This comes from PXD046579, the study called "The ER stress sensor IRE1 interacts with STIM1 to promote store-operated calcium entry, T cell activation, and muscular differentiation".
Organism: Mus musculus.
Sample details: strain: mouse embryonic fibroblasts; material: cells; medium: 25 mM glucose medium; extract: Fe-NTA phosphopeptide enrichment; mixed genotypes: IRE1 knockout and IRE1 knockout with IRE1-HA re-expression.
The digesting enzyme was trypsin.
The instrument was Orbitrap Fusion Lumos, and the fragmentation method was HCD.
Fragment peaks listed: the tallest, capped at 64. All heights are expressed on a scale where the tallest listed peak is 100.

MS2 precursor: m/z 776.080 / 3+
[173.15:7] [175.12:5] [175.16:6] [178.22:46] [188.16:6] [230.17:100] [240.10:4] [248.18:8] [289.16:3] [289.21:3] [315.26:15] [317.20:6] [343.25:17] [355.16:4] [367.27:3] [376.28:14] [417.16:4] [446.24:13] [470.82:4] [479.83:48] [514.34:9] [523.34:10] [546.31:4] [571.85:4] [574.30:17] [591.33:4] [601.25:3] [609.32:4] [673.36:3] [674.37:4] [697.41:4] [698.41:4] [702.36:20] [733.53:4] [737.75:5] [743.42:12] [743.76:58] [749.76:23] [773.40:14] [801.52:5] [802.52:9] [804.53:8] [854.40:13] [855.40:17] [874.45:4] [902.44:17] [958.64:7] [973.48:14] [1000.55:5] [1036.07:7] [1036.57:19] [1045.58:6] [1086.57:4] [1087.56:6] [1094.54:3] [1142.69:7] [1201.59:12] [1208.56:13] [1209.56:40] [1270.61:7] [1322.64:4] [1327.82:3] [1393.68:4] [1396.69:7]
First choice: (+229.16)-SEQQAEALDS(+79.97)PQK(+229.16)K(+229.16) - near certain
Elemental formula: C88[13C]12H168N22[15N]3O35P; Calculated mass: 2325.2186 Da; Backbone bonds with an ion: 12 of 13; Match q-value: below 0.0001; From protein: Leucine-rich repeat flightless-interacting protein 1 (Lrrfip1, Q3UZ39); Protein positions: 538-551; Species: Mus musculus; Order not fixed by the main ion series: P11-Q12
Annotated peaks:
[173.15:7] [none] [175.12:5] [none] [175.16:6] [none] [178.22:46] [none] [188.16:6] [none] [230.17:100] [cleaved tag] [240.10:4] [none] [248.18:8] [none] [289.16:3] [none] [289.21:3] [a1] [315.26:15] [none] [317.20:6] [b1] [343.25:17] [none] [355.16:4] [none] [367.27:3] [y2(2+)] [376.28:14] [y1] [417.16:4] [none] [446.24:13] [b2] [470.82:4] [none] [479.83:48] [y4(2+)] [514.34:9] [y5-H3PO4(2+)] [523.34:10] [none] [546.31:4] [a3] [571.85:4] [y6-H3PO4(2+)] [574.30:17] [b3] [591.33:4] [none] [601.25:3] [none] [609.32:4] [none] [673.36:3] [none] [674.37:4] [a4] [697.41:4] [none] [698.41:4] [none] [702.36:20] [b4] [733.53:4] [y2] [737.75:5] [none] [743.42:12] [precursor-H3PO4(3+)] [743.76:58] [none] [749.76:23] [none] [773.40:14] [b5] [801.52:5] [none] [802.52:9] [none] [804.53:8] [none] [854.40:13] [none] [855.40:17] [none] [874.45:4] [a6] [902.44:17] [b6] [958.64:7] [y4] [973.48:14] [b7] [1000.55:5] [none] [1036.07:7] [none] [1036.57:19] [none] [1045.58:6] [none] [1086.57:4] [b8] [1087.56:6] [b8 isotope] [1094.54:3] [none] [1142.69:7] [y6-H3PO4] [1201.59:12] [b9] [1208.56:13] [none] [1209.56:40] [none] [1270.61:7] [b10-H3PO4] [1322.64:4] [none] [1327.82:3] [none] [1393.68:4] [none] [1396.69:7] [none]